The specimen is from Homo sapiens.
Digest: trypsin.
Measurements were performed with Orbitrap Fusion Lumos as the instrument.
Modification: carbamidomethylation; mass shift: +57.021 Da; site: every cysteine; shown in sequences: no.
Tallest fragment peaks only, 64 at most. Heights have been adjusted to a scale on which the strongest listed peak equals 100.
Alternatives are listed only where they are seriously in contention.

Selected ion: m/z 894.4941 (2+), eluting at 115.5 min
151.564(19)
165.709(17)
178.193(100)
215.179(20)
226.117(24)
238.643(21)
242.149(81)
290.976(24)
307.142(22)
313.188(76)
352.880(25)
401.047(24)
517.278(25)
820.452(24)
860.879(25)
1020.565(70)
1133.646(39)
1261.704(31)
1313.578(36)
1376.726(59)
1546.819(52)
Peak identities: b(2) = 242.149 | y(2) = 307.142 | b(3) = 313.188 | y(4) = 517.278 | y(6) = 820.452 | y(8) = 1020.565 | y(9) = 1133.646 | y(10) = 1261.704 | y(11) = 1376.726 | y(13) = 1546.819
Match: LQAVDQLSLFRPLCK (prob. 0.99)
Modified residues: only the fixed ones
Calculated mass: 1786.9764 Da
Precursor error: -1.5 ppm
Cleavages seen: 9 of 14
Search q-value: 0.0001
Protein match: 2-hydroxyacyl-CoA lyase 2 (ILVBL, A1L0T0)
Location: 160-174
Taxon: Homo sapiens
Residues whose order the peaks leave open: L1-Q2, S8-L9, F10-R11, P12-L13, C14-K15